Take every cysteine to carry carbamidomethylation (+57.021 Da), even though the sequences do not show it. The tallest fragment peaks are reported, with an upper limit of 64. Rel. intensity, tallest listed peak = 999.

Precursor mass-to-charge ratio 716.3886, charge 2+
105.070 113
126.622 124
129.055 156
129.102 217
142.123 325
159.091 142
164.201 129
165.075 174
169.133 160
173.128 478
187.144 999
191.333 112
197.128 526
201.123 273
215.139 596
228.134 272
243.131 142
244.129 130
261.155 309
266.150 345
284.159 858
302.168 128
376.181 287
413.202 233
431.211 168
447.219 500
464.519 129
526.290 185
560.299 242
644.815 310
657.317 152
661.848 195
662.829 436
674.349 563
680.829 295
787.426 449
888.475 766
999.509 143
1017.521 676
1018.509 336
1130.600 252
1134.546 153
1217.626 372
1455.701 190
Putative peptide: LTSLETINLADNK
Estimated probability: 99%
Modified residues: none; Theoretical neutral mass: 1430.7617 Da; Observed mass: 1430.763 Da; Order not fixed by the main ion series: L1-T2, N12-K13
Fragment assignments: 261.155 y2 +NK | 376.181 y3 +D | 447.219 y4 +A | 560.299 y5 +L | 674.349 y6 +N | 787.426 y7 +I | 888.475 y8 +T | 1017.521 y9 +E | 1130.600 y10 +L | 1217.626 y11 +S | 215.139 b2 +LT | 302.168 b3 +S | 129.102 y1-H2O | 244.129 y2-NH3 | 657.317 y6-NH3 | 999.509 y9-H2O | 197.128 b2-H2O | 284.159 b3-H2O | 526.290 b5-H2O | 187.144 a2 | 173.128 internal-SL-CO | 201.123 internal-SL | 228.134 internal-IN | 243.131 internal-LE | 431.211 internal-TSLE

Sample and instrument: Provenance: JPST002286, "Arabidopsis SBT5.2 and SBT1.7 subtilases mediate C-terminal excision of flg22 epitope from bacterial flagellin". Sample details: organism: Arabidopsis thaliana; strain: Columbia; material: native 2D gel piece of submerged culture medium; genotype: wild type; medium: B5 liquid medium with 1% sucrose; extract: in-gel Lys-C/trypsin digest. Protease: trypsin. Instrument and fragmentation method: Q Exactive, HCD.